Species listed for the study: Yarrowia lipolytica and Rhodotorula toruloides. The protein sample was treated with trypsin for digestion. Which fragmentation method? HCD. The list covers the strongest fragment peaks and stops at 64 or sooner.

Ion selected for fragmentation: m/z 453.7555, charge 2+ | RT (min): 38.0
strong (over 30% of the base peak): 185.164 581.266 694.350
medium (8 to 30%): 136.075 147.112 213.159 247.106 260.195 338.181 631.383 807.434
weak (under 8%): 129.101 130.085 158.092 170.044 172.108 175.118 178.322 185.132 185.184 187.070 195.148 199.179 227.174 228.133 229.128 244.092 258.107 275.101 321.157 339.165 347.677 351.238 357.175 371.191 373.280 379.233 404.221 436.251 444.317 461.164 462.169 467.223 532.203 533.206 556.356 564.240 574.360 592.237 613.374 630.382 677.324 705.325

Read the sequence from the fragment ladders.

The precursor ion (m/z 453.7555, charge 2+) has a neutral mass of 905.496 Da.

y ladder from the C-terminus, baseline water + proton = 19.018:
y1 175.118: +156.100 = R
y2 338.181: +163.063 = Y
y3 467.223: +129.042 = E
y4 581.266: +114.043 = N
y5 694.350: +113.084 = L/I
y6 807.434: +113.084 = L/I
From the last y ion up to MH+: 99.07 = V

We match the spectrum to VLLNEYR, calculated mass 905.497 Da. These steps cannot tell L from I.

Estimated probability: 99%
Fragment matches:
y(1)	175.12
y(2)	338.18
y(3)	467.22
y(4)	581.27
y(5)	694.35
y(5) 2+	347.68
y(6)	807.43
y(6) 2+	404.22
b(2)	213.16
y(1)-NH3	158.09
y(2)-NH3	321.16
y(4)-NH3	564.24
y(5)-NH3	677.32
y(5)-NH3 2+	339.17
b(2)-H2O	195.15
a(2)	185.16
internal LL-CO	199.18
internal LL	227.17
internal LN	228.13
internal NE	244.09
internal LNE	357.18
Y immonium	136.08